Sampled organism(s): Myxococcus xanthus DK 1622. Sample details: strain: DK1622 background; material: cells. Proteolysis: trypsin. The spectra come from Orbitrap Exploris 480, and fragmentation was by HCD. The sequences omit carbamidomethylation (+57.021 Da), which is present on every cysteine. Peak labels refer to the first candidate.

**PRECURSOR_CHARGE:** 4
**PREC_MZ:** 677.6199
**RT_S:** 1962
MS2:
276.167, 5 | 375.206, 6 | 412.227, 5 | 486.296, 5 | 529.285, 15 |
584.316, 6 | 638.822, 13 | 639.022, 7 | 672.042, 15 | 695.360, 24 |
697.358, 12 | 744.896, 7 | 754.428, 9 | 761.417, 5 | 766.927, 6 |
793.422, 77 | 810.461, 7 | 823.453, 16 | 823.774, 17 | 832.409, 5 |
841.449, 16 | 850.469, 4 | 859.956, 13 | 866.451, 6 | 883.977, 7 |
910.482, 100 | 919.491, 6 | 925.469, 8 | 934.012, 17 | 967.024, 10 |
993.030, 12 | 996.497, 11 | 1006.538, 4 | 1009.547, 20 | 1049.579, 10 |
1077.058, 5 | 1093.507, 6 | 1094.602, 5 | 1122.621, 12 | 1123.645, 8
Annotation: 276.17 is y2+, 638.82 is y11++, 695.36 is y12++, 744.90 is y13++, 793.42 is y14++, 529.29 is y14+++, 934.01 is y17++, 584.32 is b5+, 754.43 is b7+, 841.45 is b8+, 1009.55 is b10+, 1122.62 is b11+, 823.45 is b8-H2O+, 412.23 is b8-H2O++
Hits:
* RLQDALGSPALPVLMLTPSADRETR - highly likely, 90%
Calculated monoisotopic mass: 2706.4487 Da
Backbone bonds with an ion: 9 of 24
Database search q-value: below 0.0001
Taxon: Myxococcus xanthus
Observed mass: 2706.450 Da